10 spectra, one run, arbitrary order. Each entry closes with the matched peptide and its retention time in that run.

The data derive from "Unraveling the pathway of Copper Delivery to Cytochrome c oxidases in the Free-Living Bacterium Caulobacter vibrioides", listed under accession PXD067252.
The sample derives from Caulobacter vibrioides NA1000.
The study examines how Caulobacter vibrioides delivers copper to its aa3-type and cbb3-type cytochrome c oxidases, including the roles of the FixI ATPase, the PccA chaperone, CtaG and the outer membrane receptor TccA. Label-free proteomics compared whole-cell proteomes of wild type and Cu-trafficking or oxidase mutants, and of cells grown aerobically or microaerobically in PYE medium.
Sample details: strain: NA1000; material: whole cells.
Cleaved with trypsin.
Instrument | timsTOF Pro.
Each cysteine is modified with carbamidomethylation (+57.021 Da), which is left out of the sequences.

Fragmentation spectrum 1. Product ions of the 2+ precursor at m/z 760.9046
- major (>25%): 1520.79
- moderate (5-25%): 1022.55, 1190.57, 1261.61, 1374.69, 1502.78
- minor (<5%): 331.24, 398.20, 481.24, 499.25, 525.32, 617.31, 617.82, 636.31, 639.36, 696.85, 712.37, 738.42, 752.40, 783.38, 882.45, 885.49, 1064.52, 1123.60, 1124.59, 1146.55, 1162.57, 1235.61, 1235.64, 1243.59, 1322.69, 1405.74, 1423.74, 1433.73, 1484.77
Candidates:
#1 PTAQTHFVNGHALK (very high, 99%)
Labelled peaks:
- y3, 331.24
- b4, 398.20
- b5-H2O, 481.24
- b5, 499.25
- y5, 525.32
- y11-NH3^2+, 617.82
- b6, 636.31
- y6, 639.36
- y13^2+, 712.37
- y7, 738.42
- b7, 783.38
- b8, 882.45
- y8, 885.49
- y9, 1022.55
- y10, 1123.60
- a11, 1162.57
- b11, 1190.57
- b12-H2O, 1243.59
- b12, 1261.61
- y12, 1322.69
- b13, 1374.69
- y13-H2O, 1405.74
- y13, 1423.74
- precursor, 1520.79
Retention time: 28.2 min

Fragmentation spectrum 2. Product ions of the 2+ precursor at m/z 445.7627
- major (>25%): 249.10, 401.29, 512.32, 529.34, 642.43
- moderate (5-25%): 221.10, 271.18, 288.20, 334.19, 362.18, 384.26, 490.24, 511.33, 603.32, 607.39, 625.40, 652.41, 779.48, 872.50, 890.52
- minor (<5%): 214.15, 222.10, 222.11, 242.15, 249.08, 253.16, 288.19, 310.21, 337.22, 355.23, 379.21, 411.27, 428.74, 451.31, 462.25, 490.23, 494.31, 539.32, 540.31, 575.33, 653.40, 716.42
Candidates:
#1 [Glu->pyro-Glu]-EHIQLLR (high, 90%)
Labelled peaks:
- a2, 221.10
- internal IQ, 242.15
- b2, 249.10
- y2-NH3, 271.18
- y2, 288.20
- a3, 334.19
- internal IQL, 355.23
- b3, 362.18
- y3-NH3, 384.26
- y3, 401.29
- a4, 462.25
- b4, 490.24
- y4-H2O, 511.33
- y4-NH3, 512.32
- y4, 529.34
- b5, 603.32
- y5-NH3, 625.40
- y5, 642.43
- y6, 779.48
- precursor, 890.52
Retention time: 25.0 min

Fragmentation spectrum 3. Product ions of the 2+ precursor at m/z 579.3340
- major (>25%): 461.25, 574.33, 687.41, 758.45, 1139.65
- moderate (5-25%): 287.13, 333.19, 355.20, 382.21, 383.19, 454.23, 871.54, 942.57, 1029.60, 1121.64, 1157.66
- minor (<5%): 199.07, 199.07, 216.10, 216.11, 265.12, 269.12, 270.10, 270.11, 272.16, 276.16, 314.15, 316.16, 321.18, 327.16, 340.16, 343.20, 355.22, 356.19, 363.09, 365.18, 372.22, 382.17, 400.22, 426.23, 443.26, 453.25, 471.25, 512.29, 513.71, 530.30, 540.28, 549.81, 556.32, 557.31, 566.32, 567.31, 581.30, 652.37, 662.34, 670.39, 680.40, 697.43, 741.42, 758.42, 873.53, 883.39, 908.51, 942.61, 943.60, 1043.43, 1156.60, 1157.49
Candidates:
#1 QSALALLQGTR (very high, 99%)
Labelled peaks:
- b2-NH3, 199.07
- b2, 216.10
- b3-H2O, 269.12
- b3-NH3, 270.11
- internal SAL, 272.16
- y2, 276.16
- b3, 287.13
- y3-NH3, 316.16
- y3, 333.19
- a4, 372.22
- b4-H2O, 382.21
- b4-NH3, 383.19
- b4, 400.22
- a5, 443.26
- b5-H2O, 453.25
- b5-NH3, 454.23
- y4, 461.25
- b5, 471.25
- y5-H2O, 556.32
- y5-NH3, 557.31
- b6-H2O, 566.32
- b6-NH3, 567.31
- y5, 574.33
- y6-NH3, 670.39
- b7-NH3, 680.40
- y6, 687.41
- b7, 697.43
- y7-NH3, 741.42
- y7, 758.45
- y8, 871.54
- y9, 942.57
- y10, 1029.60
- precursor, 1157.66
Retention time: 38.9 min

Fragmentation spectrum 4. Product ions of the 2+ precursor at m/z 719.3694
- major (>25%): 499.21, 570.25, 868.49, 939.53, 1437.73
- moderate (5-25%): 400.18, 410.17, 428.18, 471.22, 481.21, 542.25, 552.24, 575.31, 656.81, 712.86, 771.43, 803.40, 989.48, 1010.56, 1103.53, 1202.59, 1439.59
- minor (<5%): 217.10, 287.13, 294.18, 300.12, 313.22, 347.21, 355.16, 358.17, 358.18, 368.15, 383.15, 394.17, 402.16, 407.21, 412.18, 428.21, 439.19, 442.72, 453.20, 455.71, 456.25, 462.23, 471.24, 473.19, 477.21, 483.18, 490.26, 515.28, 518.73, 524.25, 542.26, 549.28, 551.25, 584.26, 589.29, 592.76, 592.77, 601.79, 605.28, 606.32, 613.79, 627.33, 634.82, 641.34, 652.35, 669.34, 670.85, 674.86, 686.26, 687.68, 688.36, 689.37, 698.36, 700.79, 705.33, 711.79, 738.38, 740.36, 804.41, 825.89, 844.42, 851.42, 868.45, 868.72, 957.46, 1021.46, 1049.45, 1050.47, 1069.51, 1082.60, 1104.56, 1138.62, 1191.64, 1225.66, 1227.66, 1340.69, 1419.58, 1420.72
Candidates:
#1 PDSGAAAPPVIDTAR (very high, 99%)
Labelled peaks:
- internal PPV, 294.18
- b3, 300.12
- y3, 347.21
- b5-H2O, 410.17
- b5, 428.18
- y4, 462.23
- a6, 471.22
- b6-H2O, 481.21
- b6, 499.21
- b7-H2O, 552.24
- b7, 570.25
- y5, 575.31
- y14^2+, 670.85
- y7, 771.43
- y8, 868.49
- y9, 939.53
- y10, 1010.56
- y12, 1138.62
- y13, 1225.66
- y14, 1340.69
- precursor, 1437.73
Retention time: 30.4 min

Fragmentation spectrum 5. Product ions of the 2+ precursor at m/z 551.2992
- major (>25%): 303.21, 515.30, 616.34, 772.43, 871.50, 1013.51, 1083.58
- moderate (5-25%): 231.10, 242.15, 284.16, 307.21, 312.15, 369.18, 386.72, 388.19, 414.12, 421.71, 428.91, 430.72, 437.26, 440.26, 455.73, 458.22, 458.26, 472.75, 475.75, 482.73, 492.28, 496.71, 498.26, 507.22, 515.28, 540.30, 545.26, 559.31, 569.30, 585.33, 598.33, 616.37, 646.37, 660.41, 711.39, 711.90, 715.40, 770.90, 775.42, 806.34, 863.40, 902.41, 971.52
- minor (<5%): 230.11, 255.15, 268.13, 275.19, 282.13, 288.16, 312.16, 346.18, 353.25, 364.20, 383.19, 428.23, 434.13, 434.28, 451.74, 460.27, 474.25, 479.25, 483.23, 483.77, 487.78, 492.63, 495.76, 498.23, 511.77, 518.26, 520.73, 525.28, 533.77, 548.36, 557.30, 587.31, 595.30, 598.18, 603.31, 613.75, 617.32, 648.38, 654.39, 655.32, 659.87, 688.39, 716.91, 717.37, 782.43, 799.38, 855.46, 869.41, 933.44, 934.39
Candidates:
#1 ETVGVTPDKR (very high, 99%)
Labelled peaks:
- b2, 231.10
- y2, 303.21
- b3-H2O, 312.15
- b4-H2O, 369.18
- y7^2+, 386.72
- y4-NH3, 498.26
- y4, 515.30
- a6, 559.31
- b6, 587.31
- y5-H2O, 598.33
- y5, 616.34
- y6, 715.40
- y7, 772.43
- b8, 799.38
- y8, 871.50
Retention time: 31.4 min

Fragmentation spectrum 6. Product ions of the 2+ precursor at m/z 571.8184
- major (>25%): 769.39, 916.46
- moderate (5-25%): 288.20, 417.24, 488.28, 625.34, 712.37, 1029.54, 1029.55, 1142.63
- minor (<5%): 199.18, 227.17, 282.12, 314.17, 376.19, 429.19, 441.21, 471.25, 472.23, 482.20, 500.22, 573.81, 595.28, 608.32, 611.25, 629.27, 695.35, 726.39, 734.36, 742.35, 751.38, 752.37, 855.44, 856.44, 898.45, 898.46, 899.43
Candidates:
#1 LIFGSHAELR (very high, 99%)
Labelled peaks:
- a2, 199.18
- b2, 227.17
- y2, 288.20
- internal AEL, 314.17
- y7-H2O^2+, 376.19
- y3, 417.24
- y4-NH3, 471.25
- y4, 488.28
- y5-NH3, 608.32
- y5, 625.34
- y6-NH3, 695.35
- y6, 712.37
- b7, 726.39
- y7-H2O, 751.38
- y7-NH3, 752.37
- y7, 769.39
- y8-H2O, 898.45
- y8-NH3, 899.43
- y8, 916.46
- y9, 1029.55
- precursor, 1142.63
Retention time: 35.9 min

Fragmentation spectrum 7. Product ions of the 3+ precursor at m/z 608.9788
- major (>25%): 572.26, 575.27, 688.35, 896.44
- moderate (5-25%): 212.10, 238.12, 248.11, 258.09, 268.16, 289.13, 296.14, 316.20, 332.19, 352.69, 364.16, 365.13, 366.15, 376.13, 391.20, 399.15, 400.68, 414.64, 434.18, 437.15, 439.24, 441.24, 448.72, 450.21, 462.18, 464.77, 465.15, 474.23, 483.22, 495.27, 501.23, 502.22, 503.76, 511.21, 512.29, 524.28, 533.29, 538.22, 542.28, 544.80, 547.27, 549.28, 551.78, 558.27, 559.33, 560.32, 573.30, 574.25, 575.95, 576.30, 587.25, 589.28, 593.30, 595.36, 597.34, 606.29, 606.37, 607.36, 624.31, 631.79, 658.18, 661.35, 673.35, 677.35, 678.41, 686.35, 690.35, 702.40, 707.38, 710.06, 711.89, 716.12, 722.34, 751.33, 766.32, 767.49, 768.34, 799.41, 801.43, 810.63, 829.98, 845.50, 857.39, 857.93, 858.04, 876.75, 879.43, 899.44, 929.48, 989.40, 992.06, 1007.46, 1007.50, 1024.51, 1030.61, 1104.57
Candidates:
#1 PCFGLLLQPNLAHGCK (very high, 99%)
Labelled peaks:
- b2, 258.09
- y3, 364.16
- internal CFG, 365.13
- a4, 434.18
- y8^2+, 448.72
- b4, 462.18
- y4, 501.23
- a5, 547.27
- y5, 572.26
- b5, 575.27
- b6, 688.35
- b7, 801.43
- y8-NH3, 879.43
- y8, 896.44
- b8, 929.48
- y9-NH3, 1007.46
- y9, 1024.51
Retention time: 39.0 min

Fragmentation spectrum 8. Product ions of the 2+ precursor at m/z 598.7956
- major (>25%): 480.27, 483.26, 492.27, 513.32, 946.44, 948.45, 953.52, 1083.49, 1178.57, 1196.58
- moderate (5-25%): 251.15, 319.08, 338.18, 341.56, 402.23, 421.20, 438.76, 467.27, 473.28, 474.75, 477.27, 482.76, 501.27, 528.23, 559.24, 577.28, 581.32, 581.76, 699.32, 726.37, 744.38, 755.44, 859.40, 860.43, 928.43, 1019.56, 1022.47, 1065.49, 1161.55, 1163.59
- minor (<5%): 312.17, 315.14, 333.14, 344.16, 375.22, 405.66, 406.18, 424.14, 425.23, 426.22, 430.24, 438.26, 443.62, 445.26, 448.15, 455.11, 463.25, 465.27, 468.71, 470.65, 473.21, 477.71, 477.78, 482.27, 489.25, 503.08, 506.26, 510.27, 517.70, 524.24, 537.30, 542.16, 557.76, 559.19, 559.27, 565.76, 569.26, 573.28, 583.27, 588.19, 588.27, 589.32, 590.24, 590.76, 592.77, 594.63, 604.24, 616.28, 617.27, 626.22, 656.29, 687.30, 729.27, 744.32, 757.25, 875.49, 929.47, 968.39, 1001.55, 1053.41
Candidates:
#1 LHSDYTPAHR (very high, 99%)
Labelled peaks:
- b2, 251.15
- y2, 312.17
- b3, 338.18
- y7-H2O^2+, 421.20
- y4-NH3, 463.25
- y4, 480.27
- y5, 581.32
- b5, 616.28
- b6-H2O, 699.32
- y6-H2O, 726.37
- y6, 744.38
- y7, 859.40
- y8-H2O, 928.43
- y8, 946.44
- b9, 1022.47
- y9-H2O, 1065.49
- y9, 1083.49
- precursor, 1196.58
Retention time: 13.6 min

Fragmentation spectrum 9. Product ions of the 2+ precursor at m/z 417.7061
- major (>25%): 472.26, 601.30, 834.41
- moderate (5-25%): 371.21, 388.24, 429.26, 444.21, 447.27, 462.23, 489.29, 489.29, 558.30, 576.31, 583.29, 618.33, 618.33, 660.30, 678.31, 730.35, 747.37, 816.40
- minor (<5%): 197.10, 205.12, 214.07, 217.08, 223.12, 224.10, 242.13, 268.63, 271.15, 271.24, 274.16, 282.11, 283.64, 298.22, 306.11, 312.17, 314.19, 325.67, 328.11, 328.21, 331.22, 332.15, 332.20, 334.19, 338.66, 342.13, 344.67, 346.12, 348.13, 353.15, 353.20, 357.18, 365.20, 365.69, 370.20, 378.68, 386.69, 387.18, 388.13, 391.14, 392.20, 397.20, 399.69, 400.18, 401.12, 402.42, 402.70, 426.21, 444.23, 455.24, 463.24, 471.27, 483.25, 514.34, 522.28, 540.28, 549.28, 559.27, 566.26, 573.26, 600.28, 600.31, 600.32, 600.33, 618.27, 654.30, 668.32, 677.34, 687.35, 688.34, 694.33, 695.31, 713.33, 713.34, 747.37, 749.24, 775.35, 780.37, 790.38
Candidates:
#1 SEETGRR (very high, 99%)
Labelled peaks:
- b2, 217.08
- y2-NH3, 314.19
- b3-H2O, 328.11
- y2, 331.22
- b3, 346.12
- y3-NH3, 371.21
- y3, 388.24
- y4-H2O, 471.27
- y4-NH3, 472.26
- y4, 489.29
- y5-H2O, 600.33
- y5-NH3, 601.30
- y5, 618.33
- b6, 660.30
- y6-NH3, 730.35
- y6, 747.37
- precursor, 834.41
Retention time: 11.9 min

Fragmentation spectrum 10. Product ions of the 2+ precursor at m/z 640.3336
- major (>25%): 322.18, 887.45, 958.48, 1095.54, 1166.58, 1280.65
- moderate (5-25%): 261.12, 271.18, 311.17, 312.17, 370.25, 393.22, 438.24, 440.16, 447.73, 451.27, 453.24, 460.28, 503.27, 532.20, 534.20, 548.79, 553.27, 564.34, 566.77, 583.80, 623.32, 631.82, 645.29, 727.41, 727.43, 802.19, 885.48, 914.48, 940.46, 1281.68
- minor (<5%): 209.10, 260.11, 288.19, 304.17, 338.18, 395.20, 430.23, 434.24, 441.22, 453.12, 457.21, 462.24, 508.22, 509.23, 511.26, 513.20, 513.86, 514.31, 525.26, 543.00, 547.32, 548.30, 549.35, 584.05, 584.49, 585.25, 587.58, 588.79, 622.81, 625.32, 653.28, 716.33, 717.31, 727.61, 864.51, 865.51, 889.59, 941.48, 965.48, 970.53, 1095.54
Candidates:
#1 LAHACYIYIR (very high, 99%)
Labelled peaks:
- internal AH, 209.10
- y2-NH3, 271.18
- b3-H2O, 304.17
- b3, 322.18
- b4, 393.22
- y3-NH3, 434.24
- y3, 451.27
- internal ACYI, 508.22
- y4-NH3, 547.32
- b9^2+, 553.27
- y4, 564.34
- y9^2+, 583.80
- precursor-NH3^2+, 631.82
- b6, 716.33
- y5, 727.41
- y6, 887.45
- y7, 958.48
- y8, 1095.54
- y9, 1166.58
Retention time: 34.0 min